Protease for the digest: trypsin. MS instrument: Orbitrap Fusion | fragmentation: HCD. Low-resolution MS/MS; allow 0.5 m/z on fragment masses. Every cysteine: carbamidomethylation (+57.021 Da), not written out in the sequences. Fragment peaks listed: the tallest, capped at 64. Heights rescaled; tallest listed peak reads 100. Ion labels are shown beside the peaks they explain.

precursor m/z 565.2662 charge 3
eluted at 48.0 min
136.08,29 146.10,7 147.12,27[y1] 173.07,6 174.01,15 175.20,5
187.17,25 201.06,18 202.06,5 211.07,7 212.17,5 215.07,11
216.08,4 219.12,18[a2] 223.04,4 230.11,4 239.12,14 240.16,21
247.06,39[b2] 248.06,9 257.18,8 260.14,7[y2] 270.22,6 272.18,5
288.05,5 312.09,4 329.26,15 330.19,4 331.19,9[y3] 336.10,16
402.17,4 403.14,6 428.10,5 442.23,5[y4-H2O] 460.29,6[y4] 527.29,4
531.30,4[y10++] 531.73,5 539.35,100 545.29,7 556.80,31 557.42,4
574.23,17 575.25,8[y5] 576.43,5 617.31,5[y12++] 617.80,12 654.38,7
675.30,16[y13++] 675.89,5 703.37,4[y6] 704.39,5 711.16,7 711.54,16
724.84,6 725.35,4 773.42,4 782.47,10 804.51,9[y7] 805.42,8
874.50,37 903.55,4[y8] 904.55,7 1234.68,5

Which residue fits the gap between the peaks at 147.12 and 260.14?
The difference is 113.02, which corresponds to leucine or isoleucine (L/I), residue mass 113.08.

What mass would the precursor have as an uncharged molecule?
Result 1692.777 Da; calc: (m/z − 1.00728) × 3.

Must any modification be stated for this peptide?
No modifications to list.

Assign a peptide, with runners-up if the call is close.
#1 MDVDGDGTVTKDEAIK (almost certain, 99%)